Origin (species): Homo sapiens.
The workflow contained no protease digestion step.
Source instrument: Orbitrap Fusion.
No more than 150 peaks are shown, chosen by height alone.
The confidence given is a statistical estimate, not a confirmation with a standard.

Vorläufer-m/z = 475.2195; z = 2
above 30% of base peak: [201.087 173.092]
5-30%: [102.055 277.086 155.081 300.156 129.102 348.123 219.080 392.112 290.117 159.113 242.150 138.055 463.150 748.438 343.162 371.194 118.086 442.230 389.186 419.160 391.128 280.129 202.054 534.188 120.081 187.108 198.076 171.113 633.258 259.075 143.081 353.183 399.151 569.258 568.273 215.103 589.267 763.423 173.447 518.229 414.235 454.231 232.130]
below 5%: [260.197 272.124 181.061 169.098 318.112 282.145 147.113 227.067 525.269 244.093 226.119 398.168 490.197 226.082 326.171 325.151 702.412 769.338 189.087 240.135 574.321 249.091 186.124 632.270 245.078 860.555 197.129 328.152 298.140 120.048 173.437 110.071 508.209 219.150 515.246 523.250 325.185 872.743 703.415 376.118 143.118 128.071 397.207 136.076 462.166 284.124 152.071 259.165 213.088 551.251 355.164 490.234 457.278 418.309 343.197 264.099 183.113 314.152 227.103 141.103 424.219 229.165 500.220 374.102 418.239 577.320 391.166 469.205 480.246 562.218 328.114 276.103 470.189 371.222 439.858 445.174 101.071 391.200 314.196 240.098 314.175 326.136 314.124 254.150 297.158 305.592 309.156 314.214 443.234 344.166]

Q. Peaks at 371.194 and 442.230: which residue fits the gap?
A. Observed difference: 71.036. Matching residue: alanine (A). Residue mass: 71.037.

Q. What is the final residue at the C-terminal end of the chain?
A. It is valine (V).

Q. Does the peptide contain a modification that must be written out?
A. Yes, the peptide has oxidation on M6.

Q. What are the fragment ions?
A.
| m/z | ion |
|---|---|
| 118.086 | y(1) |
| 232.130 | y(2) |
| 508.209 | y(4) |
| 201.087 | b(2) |
| 300.156 | b(3) |
| 371.194 | b(4) |
| 442.230 | b(5) |
| 589.267 | b(6) |
| 215.103 | y(2)-17 |
| 343.162 | y(3)-18 |
| 490.197 | y(4)-18 |
| 515.246 | y(5)-64 |
| 562.218 | y(5)-17 |
| 632.270 | y(6)-18 |
| 633.258 | y(6)-17 |
| 282.145 | b(3)-18 |
| 353.183 | b(4)-18 |
| 424.219 | b(5)-18 |
| 525.269 | b(6)-64 |
| 173.092 | a(2) |
| 343.197 | a(4) |
| 414.235 | a(5) |
| 242.150 | internal VAA |
| 290.117 | internal AAM(ox) |
| 348.123 | internal AM(ox)E |
| 389.186 | internal VAAM(ox) |
| 391.128 | internal M(ox)EN |
| 419.160 | internal AAM(ox)E |
| 462.166 | internal AM(ox)EN |
| 102.055 | imm. E |
| 344.166 | y(3)-18 M+1 |
| 443.234 | b(5) M+1 |

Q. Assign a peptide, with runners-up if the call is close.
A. AEVAAM(ox)ENV
Match confidence: 0.99
Alternatives: -

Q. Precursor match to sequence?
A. Calc. m/z 475.2184, error +2.3 ppm.

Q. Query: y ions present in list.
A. y1, y2 and y4.